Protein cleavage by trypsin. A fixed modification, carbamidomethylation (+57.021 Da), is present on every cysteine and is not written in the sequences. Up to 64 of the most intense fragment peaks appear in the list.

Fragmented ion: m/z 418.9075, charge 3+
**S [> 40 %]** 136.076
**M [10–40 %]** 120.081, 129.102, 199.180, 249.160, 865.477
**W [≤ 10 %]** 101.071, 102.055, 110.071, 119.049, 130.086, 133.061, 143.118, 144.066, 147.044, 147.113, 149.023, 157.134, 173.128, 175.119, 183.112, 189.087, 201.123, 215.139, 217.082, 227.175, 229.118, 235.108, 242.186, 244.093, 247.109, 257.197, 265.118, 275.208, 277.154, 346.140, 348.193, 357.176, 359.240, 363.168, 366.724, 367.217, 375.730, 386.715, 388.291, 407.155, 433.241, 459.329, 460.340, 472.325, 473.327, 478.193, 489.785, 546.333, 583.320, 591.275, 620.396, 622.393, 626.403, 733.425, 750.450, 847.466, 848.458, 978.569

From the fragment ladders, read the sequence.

Given a precursor m/z of 418.9075 and a charge of 3+, the neutral mass equals 1253.701 Da.

y ladder, read from the C-terminal end, beginning with water plus a proton (19.018):
y1 147.113: +128.095 = K
y2 275.208: +128.095 = K
y3 388.291: +113.083 = L/I
y4 459.329: +71.038 = A
y5 622.393: +163.064 = Y
y6 750.450: +128.057 = Q
y7 865.477: +115.027 = D
y8 978.569: +113.092 = L/I
Whole peptide (MH+) minus the last y ion: 276.14 = a gap that fits L/I + Y (order open)

That gives {276.14}LDQYALKK; these steps do not settle the rest. Any L could be I.

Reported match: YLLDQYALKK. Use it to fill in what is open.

276.14 = YL (calculated 276.147)
Total: 1253.702 Da calculated, 1253.701 Da from the precursor.

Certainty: 99%
Ions assigned:
mz,ion
147.113,y1+
275.208,y2+
388.291,y3+
459.329,y4+
622.393,y5+
750.450,y6+
375.730,y6++
865.477,y7+
433.241,y7++
978.569,y8+
489.785,y8++
277.154,b2+
129.102,y1-H2O+
130.086,y1-NH3+
257.197,y2-H2O+
733.425,y6-NH3+
367.217,y6-NH3++
847.466,y7-H2O+
848.458,y7-NH3+
249.160,a2+
199.180,internal LL-CO
201.123,internal LD-CO
227.175,internal LL
229.118,internal LD
235.108,internal YA
242.186,internal LK
244.093,internal DQ
348.193,internal YAL
357.176,internal LDQ
363.168,internal QYA
407.155,internal DQY
478.193,internal DQYA
101.071,Q immonium
136.076,Y immonium